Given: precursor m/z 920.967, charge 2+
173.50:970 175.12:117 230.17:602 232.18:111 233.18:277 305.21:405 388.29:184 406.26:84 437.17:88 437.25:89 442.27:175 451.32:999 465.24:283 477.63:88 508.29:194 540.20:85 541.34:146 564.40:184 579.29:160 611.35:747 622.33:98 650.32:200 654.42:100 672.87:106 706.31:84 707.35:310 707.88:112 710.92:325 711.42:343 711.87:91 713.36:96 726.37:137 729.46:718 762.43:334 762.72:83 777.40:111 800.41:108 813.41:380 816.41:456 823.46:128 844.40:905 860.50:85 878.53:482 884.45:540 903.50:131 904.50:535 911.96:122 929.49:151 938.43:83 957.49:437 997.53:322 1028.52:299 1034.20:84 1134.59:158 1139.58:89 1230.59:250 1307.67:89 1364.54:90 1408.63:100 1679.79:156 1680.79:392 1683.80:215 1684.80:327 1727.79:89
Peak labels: 451.32 = y1 | 611.35 = y2 | 726.37 = y3 | 813.41 = y4 | 884.45 = y5 | 997.53 = y6 | 1134.59 = y7 | 465.24 = b1 | 579.29 = b3 | 650.32 = b4 | 707.35 = b5 | 844.40 = b6 | 957.49 = b7 | 1028.52 = b8 | 1230.59 = b10 | 437.25 = a1 | 622.33 = a4 | 816.41 = a6 | 929.49 = a7 | 911.96 = precursor-H2O^2+ | 305.21 = tag ion
Ranking:
1. [TMTpro]-C[Carbamidomethyl]GGAGHIASDC[Carbamidomethyl]K[TMTpro], probability 0.99
Elemental formula: C63[13C]14H127N19[15N]4O24S2
Calculated monoisotopic mass: 1839.9217 Da
Organism: Rattus norvegicus
Precursor neutral mass: 1839.919 Da

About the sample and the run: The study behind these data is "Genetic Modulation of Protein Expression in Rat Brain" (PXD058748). Source species: Rattus norvegicus. Experimental condition: material: whole brain. Proteins were cut into peptides with trypsin. Peptides were fragmented with HCD and the spectra were recorded on Orbitrap Fusion.